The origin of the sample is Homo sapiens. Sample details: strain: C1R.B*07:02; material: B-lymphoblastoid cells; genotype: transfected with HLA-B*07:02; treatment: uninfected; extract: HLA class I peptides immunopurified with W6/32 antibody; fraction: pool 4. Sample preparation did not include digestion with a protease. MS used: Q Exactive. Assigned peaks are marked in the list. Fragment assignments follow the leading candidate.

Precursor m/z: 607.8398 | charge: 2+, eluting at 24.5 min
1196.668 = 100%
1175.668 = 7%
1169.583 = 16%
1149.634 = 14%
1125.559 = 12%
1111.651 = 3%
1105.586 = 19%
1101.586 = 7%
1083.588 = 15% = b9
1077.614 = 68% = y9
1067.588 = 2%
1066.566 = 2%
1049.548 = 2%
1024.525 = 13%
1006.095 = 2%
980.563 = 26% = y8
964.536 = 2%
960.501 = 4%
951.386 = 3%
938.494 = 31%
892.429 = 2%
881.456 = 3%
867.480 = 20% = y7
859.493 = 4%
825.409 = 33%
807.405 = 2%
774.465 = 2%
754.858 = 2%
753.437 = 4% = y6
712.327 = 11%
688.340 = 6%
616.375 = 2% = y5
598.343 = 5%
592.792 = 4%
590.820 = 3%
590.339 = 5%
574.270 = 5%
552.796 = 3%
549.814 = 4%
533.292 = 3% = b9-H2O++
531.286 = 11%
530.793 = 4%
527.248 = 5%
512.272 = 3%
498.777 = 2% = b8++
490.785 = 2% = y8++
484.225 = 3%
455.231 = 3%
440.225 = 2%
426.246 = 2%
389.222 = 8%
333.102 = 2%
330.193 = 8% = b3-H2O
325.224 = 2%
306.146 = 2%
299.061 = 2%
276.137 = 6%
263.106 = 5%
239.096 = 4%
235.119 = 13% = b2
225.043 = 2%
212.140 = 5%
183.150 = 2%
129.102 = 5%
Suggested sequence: HPLNHRQLSL
Posterior probability: 0.99
Monoisotopic mass: 1213.6680 Da
Precursor error: -2.4 ppm
Share of listed intensity explained: 29%
Protein: LIM domain-containing protein 1 (LIMD1, Q9UGP4)
Position in protein: 225-234
Order not fixed by the main ion series: R6-L8